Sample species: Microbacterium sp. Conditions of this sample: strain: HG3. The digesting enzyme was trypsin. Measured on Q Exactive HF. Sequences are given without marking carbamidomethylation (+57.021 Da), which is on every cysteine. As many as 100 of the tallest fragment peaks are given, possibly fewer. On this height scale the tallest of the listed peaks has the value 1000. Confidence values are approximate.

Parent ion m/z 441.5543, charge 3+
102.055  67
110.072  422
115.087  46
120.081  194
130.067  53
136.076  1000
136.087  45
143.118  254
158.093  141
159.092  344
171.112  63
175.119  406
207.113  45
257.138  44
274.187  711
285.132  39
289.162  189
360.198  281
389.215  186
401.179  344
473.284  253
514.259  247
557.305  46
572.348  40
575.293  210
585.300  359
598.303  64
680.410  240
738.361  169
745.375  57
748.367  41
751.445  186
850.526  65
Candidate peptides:
* REDLAYWDVR, almost certain
Mods: none | Chemical formula: C59H87N17O18 | Precursor error: -0.3 ppm | Bond coverage: 7 of 9 | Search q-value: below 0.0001 | Precursor neutral mass: 1321.641 Da | Residues the ladder does not order: R1-D3
Annotated peaks: immonium E at 102.055, immonium Y at 136.076, y1-NH3 at 158.093, immonium W at 159.092, y1 at 175.119, y2 at 274.187, y3 at 389.215, b3 at 401.179, b4 at 514.259, a5 at 557.305, y4 at 575.293, b5 at 585.300, y5 at 738.361, b6 at 748.367
Likely interfering peptide: RLLPAEAVLAGGR, charge 3, m/z 441.60; its peaks: y3 at 289.162, y4 at 360.198, y5 at 473.284, y6 at 572.348, b6 at 680.410, b7 at 751.445